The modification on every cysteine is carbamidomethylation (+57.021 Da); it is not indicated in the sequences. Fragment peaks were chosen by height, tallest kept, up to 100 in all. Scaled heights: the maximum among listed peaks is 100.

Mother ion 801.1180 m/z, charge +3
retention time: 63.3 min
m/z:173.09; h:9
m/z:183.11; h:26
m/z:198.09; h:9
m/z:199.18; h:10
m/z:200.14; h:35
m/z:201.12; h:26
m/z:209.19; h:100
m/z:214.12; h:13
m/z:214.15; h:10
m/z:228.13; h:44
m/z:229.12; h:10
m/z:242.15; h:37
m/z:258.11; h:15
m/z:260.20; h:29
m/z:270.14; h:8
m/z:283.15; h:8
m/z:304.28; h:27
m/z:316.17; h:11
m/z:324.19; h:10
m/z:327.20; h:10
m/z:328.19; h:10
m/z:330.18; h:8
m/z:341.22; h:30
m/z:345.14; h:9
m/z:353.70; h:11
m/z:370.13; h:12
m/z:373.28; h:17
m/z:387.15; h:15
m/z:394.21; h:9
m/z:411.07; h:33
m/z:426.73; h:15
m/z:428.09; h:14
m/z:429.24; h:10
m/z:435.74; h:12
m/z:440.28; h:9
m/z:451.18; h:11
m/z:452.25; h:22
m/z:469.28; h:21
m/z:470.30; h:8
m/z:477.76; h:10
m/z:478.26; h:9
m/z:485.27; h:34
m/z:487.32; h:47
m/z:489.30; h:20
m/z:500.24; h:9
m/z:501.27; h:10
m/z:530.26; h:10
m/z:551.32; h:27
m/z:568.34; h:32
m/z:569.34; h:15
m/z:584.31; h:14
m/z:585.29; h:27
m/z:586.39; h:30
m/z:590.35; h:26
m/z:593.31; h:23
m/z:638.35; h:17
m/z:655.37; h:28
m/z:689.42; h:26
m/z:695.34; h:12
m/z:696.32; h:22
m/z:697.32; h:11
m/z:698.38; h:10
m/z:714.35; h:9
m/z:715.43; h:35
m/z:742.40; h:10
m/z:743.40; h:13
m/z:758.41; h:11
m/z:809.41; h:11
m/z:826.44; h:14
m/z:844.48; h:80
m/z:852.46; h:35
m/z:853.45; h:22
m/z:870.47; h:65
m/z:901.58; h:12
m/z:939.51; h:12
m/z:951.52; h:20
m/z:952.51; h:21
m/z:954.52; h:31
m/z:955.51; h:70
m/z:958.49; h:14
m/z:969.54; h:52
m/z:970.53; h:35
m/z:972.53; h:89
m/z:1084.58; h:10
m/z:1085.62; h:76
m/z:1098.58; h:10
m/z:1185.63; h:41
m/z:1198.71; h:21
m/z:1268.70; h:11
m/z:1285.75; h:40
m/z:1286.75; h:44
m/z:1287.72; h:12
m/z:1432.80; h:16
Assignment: QVIQVSSQVFSLLQEEVNLLK 99%
PTMs: none; Molecular formula: C108H181N27O34; Theoretical neutral mass: 2400.3264 Da; Intensity explained: 64%; Cleavages seen: 17 of 20; From protein: Uncharacterized protein (TGGT1_235160, S7WBE3); Protein positions: 848-868; Taxon: Toxoplasma gondii; Measured neutral mass: 2400.332 Da; Stretches of unproven order: Q1-V2, S7-Q8, L20-K21
Fragment annotation: 260.20 = y2 +LK; 373.28 = y3 +L; 487.32 = y4 +N; 586.39 = y5 +V; 715.43 = y6 +E; 844.48 = y7 +E; 972.53 = y8 +Q; 1085.62 = y9 +L; 1198.71 = y10 +L; 1285.75 = y11 +S; 1432.80 = y12 +F; 228.13 = b2 +QV; 341.22 = b3 +I; 469.28 = b4 +Q; 568.34 = b5 +V; 655.37 = b6 +S; 870.47 = b8 +SQ; 969.54 = b9 +V; 470.30 = y4-NH3; 954.52 = y8-H2O; 955.51 = y8-NH3; 477.76 = y8-H2O²⁺; 478.26 = y8-NH3²⁺; 1268.70 = y11-NH3; 324.19 = b3-NH3; 452.25 = b4-NH3; 551.32 = b5-NH3; 638.35 = b6-NH3; 852.46 = b8-H2O; 853.45 = b8-NH3; 951.52 = b9-H2O; 952.51 = b9-NH3; 1185.63 = b11-H2O; 200.14 = a2; 183.11 = int SL-H2O; 201.12 = int SL; 214.12 = int VN; 214.15 = int IQ-CO; 229.12 = int EV; 242.15 = int IQ; 258.11 = int QE; 327.20 = int VNL; 387.15 = int QEE; 500.24 = int LQEE; 1286.75 = y11 iso1
Apparently also in the isolation window: AEYSYEAALTGADCVIVTAGLTK [z=3] - 451.18 = b4; 489.30 = y5; 590.35 = y6; 689.42 = y7

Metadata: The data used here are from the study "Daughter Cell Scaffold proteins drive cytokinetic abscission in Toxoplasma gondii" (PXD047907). Taxonomy: Toxoplasma gondii GT1. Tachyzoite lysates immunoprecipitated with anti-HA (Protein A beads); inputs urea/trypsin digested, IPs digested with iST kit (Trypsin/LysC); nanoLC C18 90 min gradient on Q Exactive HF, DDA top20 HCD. The sample: material: tachyzoites. The peptides result from digestion with trypsin.